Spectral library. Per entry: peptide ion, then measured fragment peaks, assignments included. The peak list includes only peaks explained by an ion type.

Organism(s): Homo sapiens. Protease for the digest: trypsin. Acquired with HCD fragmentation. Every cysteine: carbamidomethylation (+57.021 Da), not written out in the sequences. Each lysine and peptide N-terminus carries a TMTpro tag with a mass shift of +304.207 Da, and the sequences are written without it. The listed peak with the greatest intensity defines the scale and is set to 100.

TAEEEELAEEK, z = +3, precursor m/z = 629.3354
241.082 25 EE-H2O internal
259.092 40 EE internal
305.215 14 tag ion
406.263 17 b1
451.321 63 y1
477.299 31 b2
580.363 58 y2
606.346 50 b3
691.397 14 y3-H2O
709.403 53 y3
735.383 100 b4
780.446 32 y4
846.424 11 b5-H2O
864.427 59 b5
965.475 17 a6
993.468 96 b6
994.470 98 b6 M+1
Assignment confidence: confident